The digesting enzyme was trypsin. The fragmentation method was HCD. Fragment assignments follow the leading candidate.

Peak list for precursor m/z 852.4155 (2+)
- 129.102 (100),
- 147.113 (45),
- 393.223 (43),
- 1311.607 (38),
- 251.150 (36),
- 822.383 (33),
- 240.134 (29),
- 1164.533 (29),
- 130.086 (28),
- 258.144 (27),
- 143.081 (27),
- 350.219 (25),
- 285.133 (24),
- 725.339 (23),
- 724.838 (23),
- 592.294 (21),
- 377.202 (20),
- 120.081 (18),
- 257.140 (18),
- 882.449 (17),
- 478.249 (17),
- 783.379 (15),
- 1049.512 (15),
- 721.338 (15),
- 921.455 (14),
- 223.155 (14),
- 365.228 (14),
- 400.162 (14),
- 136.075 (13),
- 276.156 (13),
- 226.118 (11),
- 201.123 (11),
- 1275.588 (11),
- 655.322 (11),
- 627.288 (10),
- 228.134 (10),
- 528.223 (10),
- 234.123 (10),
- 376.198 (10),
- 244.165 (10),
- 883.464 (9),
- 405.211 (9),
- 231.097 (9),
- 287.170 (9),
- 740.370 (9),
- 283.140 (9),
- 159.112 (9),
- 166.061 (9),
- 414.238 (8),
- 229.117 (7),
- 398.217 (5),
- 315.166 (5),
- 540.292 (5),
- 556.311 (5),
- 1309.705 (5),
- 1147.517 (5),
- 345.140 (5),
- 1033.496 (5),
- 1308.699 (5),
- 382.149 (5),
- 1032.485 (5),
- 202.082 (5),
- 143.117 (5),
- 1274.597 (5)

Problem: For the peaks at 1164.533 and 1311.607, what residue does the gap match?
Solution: The gap amounts to 147.074; the matching residue is phenylalanine (F) at residue mass 147.068.

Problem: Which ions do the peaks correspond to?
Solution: 147.11 = y1, 276.16 = y2, 377.20 = y3, 478.25 = y4, 592.29 = y5, 721.34 = y6, 822.38 = y7, 921.46 = y8, 1049.51 = y9, 1164.53 = y10, 1311.61 = y11, 724.84 = y12++, 143.08 = b1, 393.22 = b3, 540.29 = b4, 655.32 = b5, 783.38 = b6, 882.45 = b7, 129.10 = y1-H2O, 130.09 = y1-NH3, 258.14 = y2-H2O, 1032.49 = y9-NH3, 1147.52 = y10-NH3, 365.23 = a3, 201.12 = VT internal, 223.16 = LH-CO internal, 228.13 = QV internal, 231.10 = TE internal, 251.15 = LH internal, 257.14 = HF-CO internal, 285.13 = HF internal, 345.14 = TEN internal, 398.22 = LHF internal, 400.16 = HFD internal, 528.22 = HFDQ internal, 120.08 = immonium F, 725.34 = y12++ isotope, 1033.50 = y9-NH3 isotope

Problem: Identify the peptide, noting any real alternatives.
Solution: (+43.01)-VLHFDQVTENTTEK (near certain)

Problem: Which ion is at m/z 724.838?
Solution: m/z 724.838: y12++, the last 12 residues (HFDQVTENTTEK), charge 2+.

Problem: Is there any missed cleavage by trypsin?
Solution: None present.

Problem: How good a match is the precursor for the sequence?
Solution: Calculated m/z 852.4154 implies an error of +0.1 ppm.

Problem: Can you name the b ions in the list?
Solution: b1, b3, b4, b5, b6 and b7.